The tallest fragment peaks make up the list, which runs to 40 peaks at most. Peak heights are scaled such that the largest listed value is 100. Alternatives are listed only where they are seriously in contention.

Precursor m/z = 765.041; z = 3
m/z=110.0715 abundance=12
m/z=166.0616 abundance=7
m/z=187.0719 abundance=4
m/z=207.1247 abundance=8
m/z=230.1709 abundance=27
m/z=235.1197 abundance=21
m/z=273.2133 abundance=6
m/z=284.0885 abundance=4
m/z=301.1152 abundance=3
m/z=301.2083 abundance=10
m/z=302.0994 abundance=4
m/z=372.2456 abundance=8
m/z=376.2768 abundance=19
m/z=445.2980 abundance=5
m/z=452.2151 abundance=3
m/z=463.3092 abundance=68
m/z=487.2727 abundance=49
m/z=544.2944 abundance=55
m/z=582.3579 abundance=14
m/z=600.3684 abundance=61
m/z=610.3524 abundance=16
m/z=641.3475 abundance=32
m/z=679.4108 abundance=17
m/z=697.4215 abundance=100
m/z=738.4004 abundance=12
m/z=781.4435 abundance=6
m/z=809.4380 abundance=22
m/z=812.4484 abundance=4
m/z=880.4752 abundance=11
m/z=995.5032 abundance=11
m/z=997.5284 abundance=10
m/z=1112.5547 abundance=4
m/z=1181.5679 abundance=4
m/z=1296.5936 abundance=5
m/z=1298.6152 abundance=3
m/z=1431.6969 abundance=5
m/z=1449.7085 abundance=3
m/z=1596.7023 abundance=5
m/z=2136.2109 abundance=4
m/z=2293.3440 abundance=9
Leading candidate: (+229.16)-AADGPPAADGEDGQDPHSK(+229.16), 99%
Modified residues: a TMT 6/10/11-plex tag on the N-terminus and a TMT 6/10/11-plex tag on K19
Molecular formula: C90[13C]8H151N25[15N]2O36
Intensity explained: 93%
Cleavage: one end was not made by the enzyme
What each peak is: 110.07 = Imm-H, 187.07 = int. AD, 207.12 = int. PH-28, 230.17 = cleaved tag, 235.12 = int. PH, 273.21 = a1, 284.09 = int. DGE-18, 301.12 = int. DGQ, 301.21 = b1, 302.10 = int. DGE, 372.25 = b2, 376.28 = y1, 445.30 = y2-18, 452.22 = int. PPAAD, 463.31 = y2, 487.27 = b3, 544.29 = b4, 582.36 = y3-18, 600.37 = y3, 641.35 = b5, 679.41 = y4-18, 697.42 = y4, 738.40 = b6, 781.44 = a7, 809.44 = b7, 812.45 = y5, 880.48 = b8, 995.50 = b9, 997.53 = y7, 1112.55 = y8, 1181.57 = b11, 1296.59 = b12, 1298.62 = y10, 1596.70 = b15

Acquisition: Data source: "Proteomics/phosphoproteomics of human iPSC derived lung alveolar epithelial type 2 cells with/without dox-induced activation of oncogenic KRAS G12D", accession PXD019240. Sample from Homo sapiens. Recorded for this sample: strain: iPSC line with NKX2-1 GFP and SFTPC tdTomato reporters; material: iPSC-derived alveolar epithelial type 2 cells; genotype: doxycycline-inducible KRAS G12D in AAVS1; extract: whole proteome; tmt mix: doxycycline vs vehicle. Protein digestion was performed with trypsin. Instrument of acquisition: Q Exactive HF-X. The software merged each recognised isotope cluster into one peak at charge 1.